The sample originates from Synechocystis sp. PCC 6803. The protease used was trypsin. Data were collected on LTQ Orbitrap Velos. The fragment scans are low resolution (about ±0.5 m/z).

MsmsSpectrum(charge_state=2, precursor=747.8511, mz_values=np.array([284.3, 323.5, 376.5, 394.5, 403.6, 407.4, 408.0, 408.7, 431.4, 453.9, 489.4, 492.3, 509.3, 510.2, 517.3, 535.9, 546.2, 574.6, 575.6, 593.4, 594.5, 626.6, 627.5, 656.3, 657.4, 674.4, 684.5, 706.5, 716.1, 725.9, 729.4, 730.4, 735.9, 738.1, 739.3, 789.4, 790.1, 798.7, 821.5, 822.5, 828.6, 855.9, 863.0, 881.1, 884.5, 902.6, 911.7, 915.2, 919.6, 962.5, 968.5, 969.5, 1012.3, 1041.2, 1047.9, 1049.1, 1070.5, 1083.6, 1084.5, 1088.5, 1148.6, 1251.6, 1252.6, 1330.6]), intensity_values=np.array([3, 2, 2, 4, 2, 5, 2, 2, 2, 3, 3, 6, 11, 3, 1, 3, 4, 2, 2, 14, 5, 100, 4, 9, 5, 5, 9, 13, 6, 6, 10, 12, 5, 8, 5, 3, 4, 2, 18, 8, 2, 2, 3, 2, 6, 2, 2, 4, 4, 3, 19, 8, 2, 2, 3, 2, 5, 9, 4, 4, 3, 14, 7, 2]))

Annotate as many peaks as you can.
{"407.4": "y3", "593.4": "y4", "706.5": "y5", "821.5": "y6", "968.5": "y7", "1083.6": "y8", "1251.6": "y10", "626.6": "y10++", "789.4": "b7", "1088.5": "b9", "509.3": "b5-H2O", "656.3": "b6-H2O", "884.5": "b8-H2O", "1070.5": "b9-H2O", "1330.6": "b11-H2O", "594.5": "y4 isotope", "822.5": "y6 isotope", "969.5": "y7 isotope", "1084.5": "y8 isotope", "1252.6": "y10 isotope"}

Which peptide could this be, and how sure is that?
ENPADFDLWM(ox)LK
Confidence in the match: 99%
Could also be: none found

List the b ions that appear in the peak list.
b7 and b9.

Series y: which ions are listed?
y3, y4, y5, y6, y7, y8 and y10.

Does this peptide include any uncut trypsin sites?
Zero missed sites.